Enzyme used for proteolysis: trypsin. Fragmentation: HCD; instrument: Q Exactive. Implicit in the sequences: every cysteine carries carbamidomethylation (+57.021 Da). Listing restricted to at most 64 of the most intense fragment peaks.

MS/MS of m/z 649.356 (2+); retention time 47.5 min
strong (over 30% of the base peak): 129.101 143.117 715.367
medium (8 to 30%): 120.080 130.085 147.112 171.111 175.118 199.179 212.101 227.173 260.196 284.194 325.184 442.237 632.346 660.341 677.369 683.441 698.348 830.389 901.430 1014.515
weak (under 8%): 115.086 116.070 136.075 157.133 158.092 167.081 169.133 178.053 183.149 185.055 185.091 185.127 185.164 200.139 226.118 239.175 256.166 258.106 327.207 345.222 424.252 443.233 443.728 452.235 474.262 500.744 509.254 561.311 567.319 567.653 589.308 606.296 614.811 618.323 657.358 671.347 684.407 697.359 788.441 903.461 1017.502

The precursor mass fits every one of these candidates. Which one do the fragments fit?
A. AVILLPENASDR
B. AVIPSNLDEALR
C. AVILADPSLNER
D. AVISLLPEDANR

C

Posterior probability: 99%
Assigned peaks: 143.12 = a2 | 158.09 = y1-NH3 | 171.11 = b2 | 175.12 = y1 | 284.19 = b3 | 697.36 = y6-H2O | 698.35 = y6-NH3 | 715.37 = y6 | 830.39 = y7 | 901.43 = y8 | 1014.52 = y9